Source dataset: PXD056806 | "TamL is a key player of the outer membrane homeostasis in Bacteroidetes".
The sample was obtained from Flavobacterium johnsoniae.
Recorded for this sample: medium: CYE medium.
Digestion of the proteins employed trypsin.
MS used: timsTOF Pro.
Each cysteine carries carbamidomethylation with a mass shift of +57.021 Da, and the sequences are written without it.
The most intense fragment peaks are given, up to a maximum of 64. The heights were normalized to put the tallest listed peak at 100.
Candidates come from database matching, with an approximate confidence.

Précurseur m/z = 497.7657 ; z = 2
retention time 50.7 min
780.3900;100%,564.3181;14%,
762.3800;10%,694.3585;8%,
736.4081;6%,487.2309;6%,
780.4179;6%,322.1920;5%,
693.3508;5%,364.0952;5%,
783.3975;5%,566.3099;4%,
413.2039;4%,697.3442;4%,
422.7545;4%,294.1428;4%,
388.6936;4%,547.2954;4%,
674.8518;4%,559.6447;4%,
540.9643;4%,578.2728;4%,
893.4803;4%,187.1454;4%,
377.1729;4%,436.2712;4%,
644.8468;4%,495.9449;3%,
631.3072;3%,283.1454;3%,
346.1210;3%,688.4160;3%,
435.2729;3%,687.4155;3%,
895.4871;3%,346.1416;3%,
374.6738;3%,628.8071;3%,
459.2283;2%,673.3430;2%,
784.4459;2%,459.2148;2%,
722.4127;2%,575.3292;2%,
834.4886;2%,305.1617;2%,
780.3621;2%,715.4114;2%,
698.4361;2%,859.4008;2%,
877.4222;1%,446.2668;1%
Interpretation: TISEEIFR
Chance of being right: 99%
Modified residues: none
Molecular formula: C44H71N11O15
Organism: Flavobacterium johnsoniae
Measured neutral mass: 993.517 Da
Stretches of unproven order: F7-R8
Matched peaks:
187.1454,a2
305.1617,y2-NH3
322.1920,y2
413.2039,b4-H2O
435.2729,y3
547.2954,y4-NH3
564.3181,y4
673.3430,b6
693.3508,y5
762.3800,y6-H2O
780.3900,y6
893.4803,y7